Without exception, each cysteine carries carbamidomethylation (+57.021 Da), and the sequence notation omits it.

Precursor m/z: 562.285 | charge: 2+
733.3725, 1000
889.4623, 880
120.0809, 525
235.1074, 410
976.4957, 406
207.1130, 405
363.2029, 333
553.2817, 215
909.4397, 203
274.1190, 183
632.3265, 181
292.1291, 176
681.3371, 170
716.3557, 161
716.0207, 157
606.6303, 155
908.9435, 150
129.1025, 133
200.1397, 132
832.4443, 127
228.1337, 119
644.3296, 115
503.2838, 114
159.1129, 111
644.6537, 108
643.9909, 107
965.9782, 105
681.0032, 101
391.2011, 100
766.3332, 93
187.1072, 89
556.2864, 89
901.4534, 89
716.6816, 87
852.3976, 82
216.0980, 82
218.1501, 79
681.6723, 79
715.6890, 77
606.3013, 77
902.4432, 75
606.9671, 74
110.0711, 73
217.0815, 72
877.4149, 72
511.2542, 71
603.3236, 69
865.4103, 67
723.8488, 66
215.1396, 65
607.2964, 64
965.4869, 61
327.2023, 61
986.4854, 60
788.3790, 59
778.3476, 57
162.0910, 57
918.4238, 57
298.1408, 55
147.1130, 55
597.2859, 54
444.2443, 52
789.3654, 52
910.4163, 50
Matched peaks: y1 +K = 147.11, y2 +A = 218.15, y5 +ADV = 503.28, y6 +E = 632.33, y7 +T = 733.37, y8 +V = 832.44, y9 +G = 889.46, y10 +S = 976.50, b2 +FS = 235.11, b3 +G = 292.13, b4 +V = 391.20, y1-H2O = 129.10, y2-H2O = 200.14, b3-H2O = 274.12, a2 = 207.11, a4 = 363.20, prec-H2O^2 = 553.28, imm(F) = 120.08
Best hit: FSGVTEADVAK - firm
PTMs: none
Molecular formula: C49H78N12O18
Calculated mass: 1122.5557 Da
Share of listed intensity explained: 57%
Observed mass: 1122.555 Da

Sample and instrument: Recorded for this sample: run type: standard. Fragmentation used: HCD. No biological sample was used; the peptides were synthesised.